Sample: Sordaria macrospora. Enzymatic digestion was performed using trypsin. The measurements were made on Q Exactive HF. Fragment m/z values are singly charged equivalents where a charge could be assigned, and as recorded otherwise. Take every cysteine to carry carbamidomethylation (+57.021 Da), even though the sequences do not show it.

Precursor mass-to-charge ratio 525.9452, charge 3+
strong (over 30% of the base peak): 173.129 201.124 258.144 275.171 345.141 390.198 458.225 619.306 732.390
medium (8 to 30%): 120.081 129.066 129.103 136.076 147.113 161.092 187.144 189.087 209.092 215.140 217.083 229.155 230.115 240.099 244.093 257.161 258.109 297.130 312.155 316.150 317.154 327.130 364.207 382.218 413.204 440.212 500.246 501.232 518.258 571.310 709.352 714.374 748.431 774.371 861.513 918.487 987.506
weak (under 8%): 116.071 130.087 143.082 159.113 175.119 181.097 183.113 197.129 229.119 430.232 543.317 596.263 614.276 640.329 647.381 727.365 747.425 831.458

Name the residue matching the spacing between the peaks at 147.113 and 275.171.
The observed gap, 128.058, agrees with the residue mass of glutamine (Q), 128.059.

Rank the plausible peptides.
ISEQISSVLTQDQK
ID confidence: 99%

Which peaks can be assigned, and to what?
| m/z | ion |
|---|---|
| 129.103 | y1-18 |
| 130.087 | y1-17 |
| 147.113 | y1 |
| 173.129 | a2 |
| 183.113 | b2-18 |
| 187.144 | int LT-28 |
| 189.087 | int SE-28 |
| 197.129 | int LT-18 |
| 201.124 | b2 |
| 215.140 | int LT |
| 217.083 | int SE |
| 230.115 | int TQ |
| 240.099 | int EQ-18 |
| 244.093 | int QD |
| 257.161 | y2-18 |
| 258.109 | int EQ |
| 258.144 | y2-17 |
| 275.171 | y2 |
| 312.155 | b3-18 |
| 327.130 | int SEQ-18 |
| 345.141 | int SEQ |
| 390.198 | y3 |
| 430.232 | a4 |
| 440.212 | b4-18 |
| 458.225 | b4 |
| 500.246 | y4-18 |
| 501.232 | y4-17 |
| 518.258 | y4 |
| 543.317 | a5 |
| 571.310 | b5 |
| 619.306 | y5 |
| 640.329 | b6-18 |
| 714.374 | y6-18 |
| 727.365 | b7-18 |
| 732.390 | y6 |
| 831.458 | y7 |
| 918.487 | y8 |
| 987.506 | y9-18 |

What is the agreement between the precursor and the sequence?
Since the calculated m/z is 525.9457, the error works out to -0.9 ppm.

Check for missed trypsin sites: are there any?
Missed cleavages: none.

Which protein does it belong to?
glutamine--fructose-6-phosphate transaminase (isomerizing) (SMACR_00314, A0A8S9A5X9), residues 531 to 544.